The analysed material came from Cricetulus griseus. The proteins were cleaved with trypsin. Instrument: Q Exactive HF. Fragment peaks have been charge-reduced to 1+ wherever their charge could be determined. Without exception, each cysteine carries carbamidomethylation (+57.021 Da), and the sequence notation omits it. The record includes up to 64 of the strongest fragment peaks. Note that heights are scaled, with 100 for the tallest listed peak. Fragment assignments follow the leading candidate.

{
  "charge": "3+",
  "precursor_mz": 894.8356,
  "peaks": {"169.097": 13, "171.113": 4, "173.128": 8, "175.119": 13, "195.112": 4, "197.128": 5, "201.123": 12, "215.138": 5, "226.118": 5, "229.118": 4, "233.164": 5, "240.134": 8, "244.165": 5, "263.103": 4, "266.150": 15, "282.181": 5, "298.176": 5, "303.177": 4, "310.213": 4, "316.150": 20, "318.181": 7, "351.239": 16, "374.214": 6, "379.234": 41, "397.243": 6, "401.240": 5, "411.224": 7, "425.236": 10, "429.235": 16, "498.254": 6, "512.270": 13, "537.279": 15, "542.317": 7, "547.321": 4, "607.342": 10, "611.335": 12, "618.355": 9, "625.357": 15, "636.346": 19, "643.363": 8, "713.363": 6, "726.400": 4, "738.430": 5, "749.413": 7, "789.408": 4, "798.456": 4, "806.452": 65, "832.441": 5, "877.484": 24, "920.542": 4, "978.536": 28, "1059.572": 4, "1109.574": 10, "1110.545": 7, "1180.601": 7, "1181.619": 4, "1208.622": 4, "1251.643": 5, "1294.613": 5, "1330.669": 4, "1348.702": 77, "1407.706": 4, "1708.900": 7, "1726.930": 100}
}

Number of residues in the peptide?
26 residues in total.

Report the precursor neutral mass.
It is 2681.485 Da, since (m/z − 1.00728) × 3 gives that value.

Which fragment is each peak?
* 175.119 = y1
* 303.177 = y2
* 374.214 = y3
* 537.279 = y4
* 636.346 = y5
* 806.452 = y7
* 877.484 = y8
* 978.536 = y9
* 1109.574 = y10
* 1180.601 = y11
* 1251.643 = y12
* 1348.702 = y13
* 1726.930 = y17
* 201.123 = b2
* 316.150 = b3
* 429.235 = b4
* 542.317 = b5
* 643.363 = b6
* 1708.900 = y17-H2O
* 411.224 = b4-H2O
* 625.357 = b6-H2O
* 738.430 = b7-H2O
* 173.128 = a2
* 401.240 = a4
* 169.097 = internal PA
* 171.113 = internal GI
* 195.112 = internal PP
* 197.128 = internal VP
* 215.138 = internal IT
* 229.118 = internal LD
* 240.134 = internal PAA
* 266.150 = internal PPA
* 282.181 = internal PAL
* 298.176 = internal TVP
* 379.234 = internal PPAL
* 547.321 = internal PPALPA

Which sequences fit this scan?
SLDIITITVPPALPAAMTAGIVYAQR
Conf.: confident, 99%